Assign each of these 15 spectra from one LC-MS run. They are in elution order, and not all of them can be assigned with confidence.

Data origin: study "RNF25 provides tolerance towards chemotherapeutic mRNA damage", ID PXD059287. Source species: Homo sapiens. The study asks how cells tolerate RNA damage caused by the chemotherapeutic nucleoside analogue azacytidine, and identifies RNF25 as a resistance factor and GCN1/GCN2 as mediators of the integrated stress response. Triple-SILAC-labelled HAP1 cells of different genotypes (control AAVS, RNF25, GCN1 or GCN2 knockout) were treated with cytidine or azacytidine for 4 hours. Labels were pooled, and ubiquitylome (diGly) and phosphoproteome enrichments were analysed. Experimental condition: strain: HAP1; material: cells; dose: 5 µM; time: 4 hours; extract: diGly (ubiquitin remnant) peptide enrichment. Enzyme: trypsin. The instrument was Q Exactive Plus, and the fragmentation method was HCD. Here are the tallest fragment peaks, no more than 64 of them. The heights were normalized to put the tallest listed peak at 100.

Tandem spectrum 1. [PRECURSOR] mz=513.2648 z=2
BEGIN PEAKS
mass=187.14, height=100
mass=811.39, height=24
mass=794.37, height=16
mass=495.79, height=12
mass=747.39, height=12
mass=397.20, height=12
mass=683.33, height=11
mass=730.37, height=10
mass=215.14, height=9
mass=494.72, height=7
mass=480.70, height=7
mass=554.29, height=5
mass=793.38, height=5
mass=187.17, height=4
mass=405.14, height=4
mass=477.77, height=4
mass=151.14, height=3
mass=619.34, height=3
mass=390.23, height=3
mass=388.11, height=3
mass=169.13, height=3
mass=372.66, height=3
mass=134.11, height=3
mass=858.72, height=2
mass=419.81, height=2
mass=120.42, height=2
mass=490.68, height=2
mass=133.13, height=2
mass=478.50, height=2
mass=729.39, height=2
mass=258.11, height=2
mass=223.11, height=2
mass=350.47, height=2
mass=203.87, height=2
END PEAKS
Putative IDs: none found

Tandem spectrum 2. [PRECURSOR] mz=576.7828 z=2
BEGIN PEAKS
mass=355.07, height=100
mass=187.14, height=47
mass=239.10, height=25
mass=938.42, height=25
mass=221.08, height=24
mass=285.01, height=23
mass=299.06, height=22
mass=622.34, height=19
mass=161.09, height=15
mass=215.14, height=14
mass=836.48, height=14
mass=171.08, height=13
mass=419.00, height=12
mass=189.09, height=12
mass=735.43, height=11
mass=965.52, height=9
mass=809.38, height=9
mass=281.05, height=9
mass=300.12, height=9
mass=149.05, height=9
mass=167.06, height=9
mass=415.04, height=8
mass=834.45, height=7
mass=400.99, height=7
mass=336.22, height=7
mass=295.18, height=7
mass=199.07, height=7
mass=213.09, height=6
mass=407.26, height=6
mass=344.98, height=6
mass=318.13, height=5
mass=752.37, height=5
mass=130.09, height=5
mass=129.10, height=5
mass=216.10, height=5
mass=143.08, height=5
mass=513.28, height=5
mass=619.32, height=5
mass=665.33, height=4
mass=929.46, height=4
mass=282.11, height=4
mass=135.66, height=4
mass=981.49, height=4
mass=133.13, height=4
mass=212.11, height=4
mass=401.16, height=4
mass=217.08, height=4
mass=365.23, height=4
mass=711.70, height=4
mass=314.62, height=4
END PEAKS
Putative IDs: unassigned

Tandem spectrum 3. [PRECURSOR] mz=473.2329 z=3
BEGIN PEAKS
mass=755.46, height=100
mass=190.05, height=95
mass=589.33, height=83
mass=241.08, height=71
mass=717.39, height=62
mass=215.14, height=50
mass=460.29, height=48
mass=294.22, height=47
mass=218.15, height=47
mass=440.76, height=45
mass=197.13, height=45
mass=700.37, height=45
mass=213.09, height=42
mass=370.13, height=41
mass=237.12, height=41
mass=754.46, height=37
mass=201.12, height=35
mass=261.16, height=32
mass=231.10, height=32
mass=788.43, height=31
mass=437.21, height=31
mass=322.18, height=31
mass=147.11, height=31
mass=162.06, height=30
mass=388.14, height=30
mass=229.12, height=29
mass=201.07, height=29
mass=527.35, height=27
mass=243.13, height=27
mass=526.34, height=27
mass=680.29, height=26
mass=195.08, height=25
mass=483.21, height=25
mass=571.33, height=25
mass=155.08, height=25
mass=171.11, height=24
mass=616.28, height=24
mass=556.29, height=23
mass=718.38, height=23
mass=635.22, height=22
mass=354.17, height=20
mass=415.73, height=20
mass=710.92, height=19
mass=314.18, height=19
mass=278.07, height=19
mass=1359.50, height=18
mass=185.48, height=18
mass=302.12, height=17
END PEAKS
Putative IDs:
- EEEIEAQEK(+114.04)AK | 99%
Modified residues: a diglycine remnant of ubiquitin on K9
Chemical formula: C58H96N16O25
Monoisotopic mass: 1416.6733 Da
Intensity explained: 35%
Source protein: DnaJ homolog subfamily C member 8 (DNAJC8, O75937)
Location: 193-203
Stretches of unproven order: I4-E5
Labelled peaks:
589.33	y4
241.08	b2-H2O
717.39	y5
460.29	y3
218.15	y2
700.37	y5-NH3
370.13	b3-H2O
201.12	y2-NH3
231.10	a2
788.43	y6
147.11	y1
388.14	b3
483.21	b4-H2O
571.33	y4-H2O

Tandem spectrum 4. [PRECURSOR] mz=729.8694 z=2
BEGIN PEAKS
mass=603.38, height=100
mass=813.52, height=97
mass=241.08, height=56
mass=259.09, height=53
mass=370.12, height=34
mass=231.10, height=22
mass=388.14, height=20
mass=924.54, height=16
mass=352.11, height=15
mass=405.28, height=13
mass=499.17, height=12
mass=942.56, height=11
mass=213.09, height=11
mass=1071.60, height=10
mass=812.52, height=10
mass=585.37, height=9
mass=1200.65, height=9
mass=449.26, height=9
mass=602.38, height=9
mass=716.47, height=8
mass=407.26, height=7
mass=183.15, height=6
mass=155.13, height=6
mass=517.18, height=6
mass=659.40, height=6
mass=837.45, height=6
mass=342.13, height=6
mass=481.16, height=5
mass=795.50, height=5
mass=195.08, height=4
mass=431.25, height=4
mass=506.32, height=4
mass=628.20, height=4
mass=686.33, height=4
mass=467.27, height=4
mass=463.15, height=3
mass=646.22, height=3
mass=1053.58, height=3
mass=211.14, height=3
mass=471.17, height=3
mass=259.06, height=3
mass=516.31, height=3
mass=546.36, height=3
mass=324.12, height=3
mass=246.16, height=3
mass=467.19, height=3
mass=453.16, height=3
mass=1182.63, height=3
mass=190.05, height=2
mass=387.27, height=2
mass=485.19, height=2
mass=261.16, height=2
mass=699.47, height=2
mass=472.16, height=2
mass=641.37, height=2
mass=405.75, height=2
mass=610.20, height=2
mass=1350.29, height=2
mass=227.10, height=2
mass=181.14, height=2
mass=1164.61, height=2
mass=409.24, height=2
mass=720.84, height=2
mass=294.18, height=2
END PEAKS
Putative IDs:
- EEEEEKLPLTK(+114.04) | 60%
- something else | 40%
Labelled peaks:
813.52	y6
241.08	b2-H2O
259.09	b2
370.12	b3-H2O
231.10	a2
388.14	b3
924.54	y7-H2O
499.17	b4-H2O
942.56	y7
1071.60	y8
1200.65	y9
407.26	y6²⁺
183.15	internal-LP-CO
517.18	b4
795.50	y6-H2O
628.20	b5-H2O
646.22	b5
1053.58	y8-H2O
211.14	internal-LP
1182.63	y9-H2O
261.16	y1

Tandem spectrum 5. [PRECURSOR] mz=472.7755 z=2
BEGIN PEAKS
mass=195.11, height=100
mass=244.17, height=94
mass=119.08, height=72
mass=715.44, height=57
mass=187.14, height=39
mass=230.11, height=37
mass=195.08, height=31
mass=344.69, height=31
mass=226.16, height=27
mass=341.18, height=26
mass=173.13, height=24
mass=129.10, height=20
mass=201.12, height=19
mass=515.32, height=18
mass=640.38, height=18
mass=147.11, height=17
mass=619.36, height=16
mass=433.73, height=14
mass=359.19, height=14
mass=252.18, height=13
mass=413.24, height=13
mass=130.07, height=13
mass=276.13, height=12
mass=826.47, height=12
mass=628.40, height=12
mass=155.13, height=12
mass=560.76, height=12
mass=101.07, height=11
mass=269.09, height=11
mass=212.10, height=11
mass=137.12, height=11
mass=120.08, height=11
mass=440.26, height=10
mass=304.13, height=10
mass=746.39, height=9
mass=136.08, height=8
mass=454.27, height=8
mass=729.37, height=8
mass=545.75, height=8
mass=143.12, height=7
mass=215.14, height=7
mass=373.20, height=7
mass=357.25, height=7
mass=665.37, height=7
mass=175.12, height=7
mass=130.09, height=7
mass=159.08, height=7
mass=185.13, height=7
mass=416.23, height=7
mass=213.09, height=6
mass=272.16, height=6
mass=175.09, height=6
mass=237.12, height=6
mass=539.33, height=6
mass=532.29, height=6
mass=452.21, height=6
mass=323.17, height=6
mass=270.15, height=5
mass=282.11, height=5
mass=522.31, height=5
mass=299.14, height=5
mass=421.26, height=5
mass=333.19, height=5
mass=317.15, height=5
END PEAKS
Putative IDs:
- TQSLSALPK | 90%
Modified residues: none
Chemical formula: C41H73N11O14
Monoisotopic mass: 943.5338 Da
Intensity explained: 34%
Source protein: Protein capicua homolog (CIC, Q96RK0)
Location: 1080-1088
Stretches of unproven order: T1-Q2, S5-A6
Labelled peaks:
244.17	y2
715.44	y7
230.11	b2
129.10	y1-H2O
515.32	y5
147.11	y1
359.19	internal-SLSA
413.24	y8-H2O²⁺
826.47	y8-NH3
628.40	y6
101.07	imm(Q)
212.10	b2-H2O
357.25	y3
130.09	y1-NH3
213.09	b2-NH3
272.16	internal-LSA
299.14	b3-H2O
317.15	b3

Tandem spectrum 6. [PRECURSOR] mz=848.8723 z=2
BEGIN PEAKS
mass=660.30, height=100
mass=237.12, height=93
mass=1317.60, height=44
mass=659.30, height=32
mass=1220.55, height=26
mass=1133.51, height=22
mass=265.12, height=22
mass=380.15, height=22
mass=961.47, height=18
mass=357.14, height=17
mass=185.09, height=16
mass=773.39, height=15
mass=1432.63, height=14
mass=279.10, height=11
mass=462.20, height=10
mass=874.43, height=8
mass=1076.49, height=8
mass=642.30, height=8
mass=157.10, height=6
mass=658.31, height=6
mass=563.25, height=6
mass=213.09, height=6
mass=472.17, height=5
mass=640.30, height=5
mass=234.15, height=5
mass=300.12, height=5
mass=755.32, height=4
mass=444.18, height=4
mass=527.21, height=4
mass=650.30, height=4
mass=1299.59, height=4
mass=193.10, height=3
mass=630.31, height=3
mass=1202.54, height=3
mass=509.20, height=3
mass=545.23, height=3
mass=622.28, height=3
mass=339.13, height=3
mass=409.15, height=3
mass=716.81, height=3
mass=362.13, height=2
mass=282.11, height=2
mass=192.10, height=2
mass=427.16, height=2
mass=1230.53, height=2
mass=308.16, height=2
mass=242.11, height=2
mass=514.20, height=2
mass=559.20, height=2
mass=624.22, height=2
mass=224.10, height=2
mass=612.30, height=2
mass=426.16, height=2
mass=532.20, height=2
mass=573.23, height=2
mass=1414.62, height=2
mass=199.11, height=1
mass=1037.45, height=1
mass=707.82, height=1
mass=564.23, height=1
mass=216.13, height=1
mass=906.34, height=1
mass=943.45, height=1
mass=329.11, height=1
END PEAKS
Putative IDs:
- TYDPSGDSTLPTC[+125.0477]SK | 90%
Source protein: Nucleolar protein 58 (NOP58, Q9Y2X3)
Location: 427-441
Labelled peaks:
660.30	y5
237.12	a2
1317.60	y12
659.30	y12²⁺
1220.55	y11
1133.51	y10
265.12	b2
380.15	b3
961.47	y8
357.14	internal-DPSG
185.09	internal-PS
773.39	y6
1432.63	y13
279.10	internal-YD
462.20	y3
874.43	y7
1076.49	y9
642.30	y5-H2O
157.10	internal-PS-CO
563.25	y4
213.09	internal-DP
234.15	y2
300.12	internal-DPS
444.18	internal-PSGDS
650.30	y12-H2O²⁺
1299.59	y12-H2O
1202.54	y11-H2O
409.15	internal-PTC[+125.0477]-H2O
716.81	y13²⁺
362.13	b3-H2O
282.11	internal-DPS-H2O
427.16	internal-PTC[+125.0477]
242.11	internal-PSG
514.20	internal-PTC[+125.0477]S
224.10	internal-PSG-H2O
1414.62	y13-H2O
199.11	internal-PT
1037.45	b10
707.82	y13-H2O²⁺
564.23	b5
216.13	y2-H2O
906.34	b9-H2O

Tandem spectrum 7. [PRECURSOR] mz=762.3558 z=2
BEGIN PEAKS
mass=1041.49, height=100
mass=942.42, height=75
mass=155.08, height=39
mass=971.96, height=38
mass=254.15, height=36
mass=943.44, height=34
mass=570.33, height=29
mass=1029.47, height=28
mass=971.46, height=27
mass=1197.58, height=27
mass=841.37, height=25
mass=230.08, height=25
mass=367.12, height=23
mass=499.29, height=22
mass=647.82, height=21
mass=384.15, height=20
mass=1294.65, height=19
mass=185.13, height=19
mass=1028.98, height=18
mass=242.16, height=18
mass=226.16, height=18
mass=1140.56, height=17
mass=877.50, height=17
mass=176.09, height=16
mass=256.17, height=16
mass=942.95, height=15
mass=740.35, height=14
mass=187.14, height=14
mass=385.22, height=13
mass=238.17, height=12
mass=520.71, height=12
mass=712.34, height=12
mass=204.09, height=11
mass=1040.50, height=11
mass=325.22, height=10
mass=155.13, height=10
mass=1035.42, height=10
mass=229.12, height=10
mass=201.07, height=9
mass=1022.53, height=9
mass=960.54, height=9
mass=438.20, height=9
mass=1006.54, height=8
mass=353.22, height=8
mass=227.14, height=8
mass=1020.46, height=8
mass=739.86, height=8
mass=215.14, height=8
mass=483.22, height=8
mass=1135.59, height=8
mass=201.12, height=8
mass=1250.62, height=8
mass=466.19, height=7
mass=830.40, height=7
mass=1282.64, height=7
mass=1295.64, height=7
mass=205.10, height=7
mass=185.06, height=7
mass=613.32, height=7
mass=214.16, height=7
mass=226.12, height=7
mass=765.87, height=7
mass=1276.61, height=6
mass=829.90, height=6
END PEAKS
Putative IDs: no reliable match

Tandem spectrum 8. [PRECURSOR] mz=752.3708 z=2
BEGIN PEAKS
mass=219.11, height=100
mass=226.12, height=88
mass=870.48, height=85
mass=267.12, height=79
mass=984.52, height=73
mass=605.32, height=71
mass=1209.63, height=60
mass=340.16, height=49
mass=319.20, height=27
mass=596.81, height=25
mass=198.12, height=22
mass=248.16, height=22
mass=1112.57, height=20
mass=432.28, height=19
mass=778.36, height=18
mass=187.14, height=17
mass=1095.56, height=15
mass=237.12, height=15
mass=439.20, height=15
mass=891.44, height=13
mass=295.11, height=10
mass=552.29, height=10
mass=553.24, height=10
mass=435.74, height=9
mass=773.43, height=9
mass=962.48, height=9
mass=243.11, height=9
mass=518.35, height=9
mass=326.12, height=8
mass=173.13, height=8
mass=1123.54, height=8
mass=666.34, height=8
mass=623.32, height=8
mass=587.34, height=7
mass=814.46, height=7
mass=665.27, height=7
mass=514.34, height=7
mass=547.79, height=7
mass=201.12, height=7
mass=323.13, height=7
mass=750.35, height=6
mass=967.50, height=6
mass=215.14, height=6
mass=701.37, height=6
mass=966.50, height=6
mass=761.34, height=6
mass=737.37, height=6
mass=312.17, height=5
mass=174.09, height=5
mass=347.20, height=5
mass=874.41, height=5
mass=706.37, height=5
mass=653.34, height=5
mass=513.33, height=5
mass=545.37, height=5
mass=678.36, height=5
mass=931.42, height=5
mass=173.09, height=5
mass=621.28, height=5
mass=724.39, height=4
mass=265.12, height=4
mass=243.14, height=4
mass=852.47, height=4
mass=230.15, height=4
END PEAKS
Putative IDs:
- YMPQNPC[+125.0477]IIATK | 90%
Source protein: Histone-binding protein RBBP4 (RBBP4, Q09028)
Location: 132-143
Labelled peaks:
226.12	internal-PQ
870.48	y7
267.12	a2
984.52	y8
605.32	y10²⁺
1209.63	y10
340.16	internal-PQN
319.20	y3
596.81	y10-NH3²⁺
198.12	internal-PQ-CO
248.16	y2
1112.57	y9
432.28	y4
778.36	internal-PQNPC[+125.0477]I
1095.56	y9-NH3
439.20	internal-PC[+125.0477]I
295.11	b2
552.29	internal-PC[+125.0477]II
553.24	internal-NPC[+125.0477]I
435.74	y7²⁺
773.43	y6
243.11	internal-QN
326.12	internal-PC[+125.0477]
623.32	internal-PC[+125.0477]IIA
665.27	internal-PQNPC[+125.0477]
547.79	y9-H2O²⁺
967.50	y8-NH3
966.50	y8-H2O
545.37	y5
173.09	internal-AT
852.47	y7-H2O
230.15	y2-H2O

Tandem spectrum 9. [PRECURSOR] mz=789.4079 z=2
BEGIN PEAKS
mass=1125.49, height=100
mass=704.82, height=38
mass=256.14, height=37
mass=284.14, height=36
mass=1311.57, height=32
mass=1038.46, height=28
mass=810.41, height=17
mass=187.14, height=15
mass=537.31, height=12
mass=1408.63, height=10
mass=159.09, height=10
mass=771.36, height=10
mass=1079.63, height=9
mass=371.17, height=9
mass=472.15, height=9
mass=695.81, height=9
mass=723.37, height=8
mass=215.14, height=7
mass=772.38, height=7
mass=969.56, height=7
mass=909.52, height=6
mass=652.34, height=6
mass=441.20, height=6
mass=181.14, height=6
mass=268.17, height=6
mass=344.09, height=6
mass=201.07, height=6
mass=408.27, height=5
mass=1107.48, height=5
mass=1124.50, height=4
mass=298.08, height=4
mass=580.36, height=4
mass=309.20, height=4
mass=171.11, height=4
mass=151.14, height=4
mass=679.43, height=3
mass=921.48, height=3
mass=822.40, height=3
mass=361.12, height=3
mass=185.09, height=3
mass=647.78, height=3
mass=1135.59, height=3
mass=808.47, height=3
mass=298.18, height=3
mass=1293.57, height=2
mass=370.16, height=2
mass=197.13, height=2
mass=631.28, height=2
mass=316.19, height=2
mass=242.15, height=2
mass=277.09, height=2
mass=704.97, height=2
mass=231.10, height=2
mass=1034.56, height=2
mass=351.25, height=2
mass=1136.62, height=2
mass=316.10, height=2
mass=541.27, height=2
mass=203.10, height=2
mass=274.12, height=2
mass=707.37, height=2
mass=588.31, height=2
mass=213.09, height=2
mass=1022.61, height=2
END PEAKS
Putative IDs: none found

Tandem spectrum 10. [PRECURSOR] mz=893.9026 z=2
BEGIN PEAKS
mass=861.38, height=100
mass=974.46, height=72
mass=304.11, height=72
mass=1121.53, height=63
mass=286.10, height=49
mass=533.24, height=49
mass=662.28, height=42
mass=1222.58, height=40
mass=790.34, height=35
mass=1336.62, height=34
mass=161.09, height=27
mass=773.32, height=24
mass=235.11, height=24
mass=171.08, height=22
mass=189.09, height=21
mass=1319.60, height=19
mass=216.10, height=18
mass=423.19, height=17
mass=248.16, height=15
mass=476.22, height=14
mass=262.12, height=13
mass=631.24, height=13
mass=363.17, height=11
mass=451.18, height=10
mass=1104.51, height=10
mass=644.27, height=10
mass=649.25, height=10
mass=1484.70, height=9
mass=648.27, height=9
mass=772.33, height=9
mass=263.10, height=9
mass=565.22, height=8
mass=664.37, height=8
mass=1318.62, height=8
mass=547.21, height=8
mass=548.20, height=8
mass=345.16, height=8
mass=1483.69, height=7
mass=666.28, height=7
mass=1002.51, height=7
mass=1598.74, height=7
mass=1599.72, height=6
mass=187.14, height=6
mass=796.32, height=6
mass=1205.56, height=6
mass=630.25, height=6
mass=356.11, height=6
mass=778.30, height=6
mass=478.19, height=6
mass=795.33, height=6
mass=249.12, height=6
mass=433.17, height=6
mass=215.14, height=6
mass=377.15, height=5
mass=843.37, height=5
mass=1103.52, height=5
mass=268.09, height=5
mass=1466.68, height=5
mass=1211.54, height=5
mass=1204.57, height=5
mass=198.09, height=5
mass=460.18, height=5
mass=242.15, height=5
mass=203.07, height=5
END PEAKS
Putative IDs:
- TSDFNTFLAQEGC[+125.0477]TK | 90%
Source protein: Cysteine and histidine-rich domain-containing protein 1 (CHORDC1, Q9UHD1)
Location: 199-213
Labelled peaks:
861.38	y7
974.46	y8
304.11	b3
1121.53	y9
286.10	b3-H2O
533.24	y4
662.28	y5
1222.58	y10
790.34	y6
1336.62	y11
161.09	a2
773.32	y6-NH3
235.11	internal-DF-CO
171.08	b2-H2O
189.09	b2
1319.60	y11-NH3
216.10	internal-NT
423.19	a4
248.16	y2
476.22	y3
262.12	internal-FN
363.17	internal-FNT
451.18	b4
1104.51	y9-NH3
644.27	y5-H2O
649.25	b6-NH3
1484.70	y12+i
648.27	b6-H2O
772.33	y6-H2O
263.10	internal-DF
565.22	b5
1318.62	y11-H2O
548.20	b5-NH3
345.16	internal-FNT-H2O
1483.69	y12
666.28	b6
796.32	b7-NH3
1205.56	y10-NH3
795.33	b7-H2O
249.12	internal-TF
433.17	b4-H2O
377.15	internal-DFN
1103.52	y9-H2O
1204.57	y10-H2O
198.09	internal-NT-H2O
203.07	internal-SD

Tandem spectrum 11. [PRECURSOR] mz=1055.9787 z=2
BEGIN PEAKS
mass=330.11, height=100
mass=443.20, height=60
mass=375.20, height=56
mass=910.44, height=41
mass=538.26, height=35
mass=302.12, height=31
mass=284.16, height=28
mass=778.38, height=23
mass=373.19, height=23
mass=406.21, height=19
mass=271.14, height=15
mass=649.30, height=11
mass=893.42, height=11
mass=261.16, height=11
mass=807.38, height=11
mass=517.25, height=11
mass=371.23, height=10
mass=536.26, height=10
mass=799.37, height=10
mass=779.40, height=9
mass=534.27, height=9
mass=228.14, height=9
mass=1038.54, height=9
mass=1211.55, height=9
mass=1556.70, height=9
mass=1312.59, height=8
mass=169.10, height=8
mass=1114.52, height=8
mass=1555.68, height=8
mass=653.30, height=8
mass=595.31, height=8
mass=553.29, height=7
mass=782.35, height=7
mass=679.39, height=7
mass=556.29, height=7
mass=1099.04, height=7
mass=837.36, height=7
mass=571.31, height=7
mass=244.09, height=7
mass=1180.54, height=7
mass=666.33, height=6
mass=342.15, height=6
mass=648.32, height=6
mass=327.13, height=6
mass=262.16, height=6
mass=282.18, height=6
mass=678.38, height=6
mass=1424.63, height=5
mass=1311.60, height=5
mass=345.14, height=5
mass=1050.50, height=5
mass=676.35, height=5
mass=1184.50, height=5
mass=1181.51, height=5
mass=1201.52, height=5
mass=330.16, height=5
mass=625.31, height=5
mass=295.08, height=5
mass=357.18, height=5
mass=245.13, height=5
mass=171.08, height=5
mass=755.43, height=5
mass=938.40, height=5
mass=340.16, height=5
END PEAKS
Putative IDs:
- TC[+125.0477]LLNETGDEPFQYK[+114.0429]N | 90%
Source protein: Glutamine synthetase (GLUL, P15104)
Location: 358-373
Labelled peaks:
330.11	b2
443.20	b3
375.20	y2
910.44	y6
538.26	y3
302.12	a2
373.19	internal-PFQ
406.21	internal-YK[+114.0429]
649.30	y4-NH3
893.42	y6-NH3
536.26	internal-PFQY
799.37	b6
534.27	internal-QYK[+114.0429]
228.14	internal-LN
1211.55	y9
1312.59	y10
1555.68	y12
653.30	b5-NH3
782.35	b6-NH3
556.29	b4
244.09	internal-NE
666.33	y4
342.15	internal-C[+125.0477]L
327.13	internal-NET-H2O
1424.63	y11-NH3
345.14	internal-NET
1184.50	b10-NH3
1201.52	b10
357.18	internal-LNE
245.13	internal-PF

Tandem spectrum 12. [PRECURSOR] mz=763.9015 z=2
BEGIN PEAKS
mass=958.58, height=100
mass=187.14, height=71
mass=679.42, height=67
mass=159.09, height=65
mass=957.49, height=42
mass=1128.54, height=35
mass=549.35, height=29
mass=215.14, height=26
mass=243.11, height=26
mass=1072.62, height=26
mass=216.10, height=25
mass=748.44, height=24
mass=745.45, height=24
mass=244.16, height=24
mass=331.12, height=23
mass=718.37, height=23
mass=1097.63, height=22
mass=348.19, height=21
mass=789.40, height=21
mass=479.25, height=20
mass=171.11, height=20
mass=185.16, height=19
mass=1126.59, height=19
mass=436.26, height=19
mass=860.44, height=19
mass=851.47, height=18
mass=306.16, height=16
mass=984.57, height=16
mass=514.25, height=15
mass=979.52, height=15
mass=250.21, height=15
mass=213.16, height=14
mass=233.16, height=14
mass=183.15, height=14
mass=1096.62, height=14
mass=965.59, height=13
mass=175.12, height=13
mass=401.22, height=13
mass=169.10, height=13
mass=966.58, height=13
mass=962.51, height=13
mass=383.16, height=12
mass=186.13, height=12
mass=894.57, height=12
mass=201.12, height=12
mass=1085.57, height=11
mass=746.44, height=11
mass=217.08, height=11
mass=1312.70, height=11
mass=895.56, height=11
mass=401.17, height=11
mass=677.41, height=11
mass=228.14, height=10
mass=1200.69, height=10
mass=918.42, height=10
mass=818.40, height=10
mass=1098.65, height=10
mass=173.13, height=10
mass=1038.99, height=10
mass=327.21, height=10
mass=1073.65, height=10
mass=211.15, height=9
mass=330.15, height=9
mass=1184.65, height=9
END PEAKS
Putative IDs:
- TIWFQGDPGPLAPK | 80%
- something else | 20%
Labelled peaks:
187.14	a2
679.42	y7
159.09	imm(W)
215.14	b2
244.16	y2
1126.59	y11
436.26	internal-PGPLA
851.47	y9
979.52	y10
401.22	b3

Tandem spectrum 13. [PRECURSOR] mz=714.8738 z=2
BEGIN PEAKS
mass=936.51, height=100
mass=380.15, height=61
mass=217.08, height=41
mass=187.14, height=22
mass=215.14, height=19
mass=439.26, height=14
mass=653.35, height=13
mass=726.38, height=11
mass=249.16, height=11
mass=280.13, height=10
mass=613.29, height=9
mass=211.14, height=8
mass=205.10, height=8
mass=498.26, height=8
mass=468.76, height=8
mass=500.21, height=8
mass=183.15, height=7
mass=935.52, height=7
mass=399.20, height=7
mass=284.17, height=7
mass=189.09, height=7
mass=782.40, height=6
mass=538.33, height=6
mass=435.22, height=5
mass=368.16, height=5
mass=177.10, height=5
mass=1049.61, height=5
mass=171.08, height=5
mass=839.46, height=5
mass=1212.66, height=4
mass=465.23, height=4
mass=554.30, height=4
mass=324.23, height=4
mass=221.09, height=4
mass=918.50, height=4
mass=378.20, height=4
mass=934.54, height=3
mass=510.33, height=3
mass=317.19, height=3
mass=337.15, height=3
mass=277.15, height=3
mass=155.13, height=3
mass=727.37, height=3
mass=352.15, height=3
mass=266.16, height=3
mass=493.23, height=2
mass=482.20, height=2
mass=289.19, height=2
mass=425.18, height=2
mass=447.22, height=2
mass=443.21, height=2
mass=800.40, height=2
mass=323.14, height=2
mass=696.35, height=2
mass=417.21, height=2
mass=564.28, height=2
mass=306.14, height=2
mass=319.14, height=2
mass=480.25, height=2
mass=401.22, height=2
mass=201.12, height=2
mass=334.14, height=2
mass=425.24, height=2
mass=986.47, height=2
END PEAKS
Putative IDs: unknown

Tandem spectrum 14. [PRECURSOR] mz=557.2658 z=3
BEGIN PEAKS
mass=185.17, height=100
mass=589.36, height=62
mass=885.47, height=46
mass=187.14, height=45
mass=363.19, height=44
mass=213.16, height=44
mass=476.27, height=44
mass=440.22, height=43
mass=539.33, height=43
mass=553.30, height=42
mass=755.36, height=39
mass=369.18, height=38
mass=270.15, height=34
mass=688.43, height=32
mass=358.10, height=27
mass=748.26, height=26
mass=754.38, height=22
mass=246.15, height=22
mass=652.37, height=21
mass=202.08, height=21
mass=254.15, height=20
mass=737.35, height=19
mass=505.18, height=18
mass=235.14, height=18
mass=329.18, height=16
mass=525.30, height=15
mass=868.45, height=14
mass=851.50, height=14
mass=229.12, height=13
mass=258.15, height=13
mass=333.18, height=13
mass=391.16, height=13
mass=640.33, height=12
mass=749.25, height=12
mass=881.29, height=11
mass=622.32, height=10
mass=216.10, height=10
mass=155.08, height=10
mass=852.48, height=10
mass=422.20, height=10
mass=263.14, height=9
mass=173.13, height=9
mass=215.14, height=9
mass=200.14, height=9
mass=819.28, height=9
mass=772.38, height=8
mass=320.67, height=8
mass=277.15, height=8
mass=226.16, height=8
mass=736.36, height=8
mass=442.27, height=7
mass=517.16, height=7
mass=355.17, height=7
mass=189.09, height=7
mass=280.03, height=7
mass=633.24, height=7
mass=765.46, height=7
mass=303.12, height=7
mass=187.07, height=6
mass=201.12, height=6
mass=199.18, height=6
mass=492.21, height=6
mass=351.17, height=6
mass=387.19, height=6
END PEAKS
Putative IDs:
- C[+125.0477]EFQDAYVLLSEK | 90%
Source protein: 60 kDa heat shock protein, mitochondrial (HSPD1, P10809)
Location: 237-249
Labelled peaks:
589.36	y5
363.19	y3
476.27	y4
688.43	y6
358.10	b2
748.26	b5
505.18	b3
851.50	y7
258.15	y2-H2O
391.16	internal-FQD
819.28	b6
633.24	b4

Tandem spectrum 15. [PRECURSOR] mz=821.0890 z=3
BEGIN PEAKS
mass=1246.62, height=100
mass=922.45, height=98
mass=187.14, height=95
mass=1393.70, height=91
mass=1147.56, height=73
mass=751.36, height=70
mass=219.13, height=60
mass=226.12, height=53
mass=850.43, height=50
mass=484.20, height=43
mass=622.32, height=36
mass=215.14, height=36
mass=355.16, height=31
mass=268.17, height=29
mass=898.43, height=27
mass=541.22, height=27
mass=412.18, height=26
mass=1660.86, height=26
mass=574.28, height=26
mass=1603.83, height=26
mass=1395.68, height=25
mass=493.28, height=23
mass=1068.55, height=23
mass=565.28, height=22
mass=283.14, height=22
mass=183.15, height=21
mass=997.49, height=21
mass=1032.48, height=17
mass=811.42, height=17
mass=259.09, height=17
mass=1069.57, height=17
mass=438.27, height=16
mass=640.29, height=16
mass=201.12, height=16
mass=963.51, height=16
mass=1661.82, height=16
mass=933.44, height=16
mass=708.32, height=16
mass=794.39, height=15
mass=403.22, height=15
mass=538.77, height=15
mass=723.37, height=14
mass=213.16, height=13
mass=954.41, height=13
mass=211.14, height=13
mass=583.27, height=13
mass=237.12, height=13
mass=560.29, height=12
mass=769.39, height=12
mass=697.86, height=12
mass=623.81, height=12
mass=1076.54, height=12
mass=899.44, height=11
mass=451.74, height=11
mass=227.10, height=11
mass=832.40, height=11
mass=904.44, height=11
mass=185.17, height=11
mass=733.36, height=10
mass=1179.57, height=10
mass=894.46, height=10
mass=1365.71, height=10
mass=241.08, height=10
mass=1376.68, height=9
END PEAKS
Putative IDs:
- TLTLC[+125.0477]HQPGAVFPLGPQEEVLS | 90%
Source protein: E3 ubiquitin-protein ligase TRIM65 (TRIM65, Q6PJ69)
Location: 496-517
Labelled peaks:
1246.62	b11
922.45	b7
187.14	a2
1393.70	b12
1147.56	b10
219.13	y2
226.12	internal-QP
484.20	internal-PQEE
622.32	internal-PLGPQE
215.14	b2
268.17	internal-PLG
412.18	internal-GPQE
1660.86	b15
574.28	b10²⁺
1603.83	b14
493.28	internal-PLGPQ
1068.55	y10
565.28	b10-H2O²⁺
283.14	internal-QPG
183.15	internal-PL-CO
259.09	internal-EE
201.12	y2-H2O
794.39	b6
538.77	b9²⁺
213.16	internal-VL
211.14	internal-PL
583.27	internal-PQEEV
623.81	b11²⁺
1076.54	b9
904.44	b7-H2O
185.17	internal-VL-CO
894.46	y17-NH3²⁺
241.08	internal-EE-H2O
1376.68	b12-NH3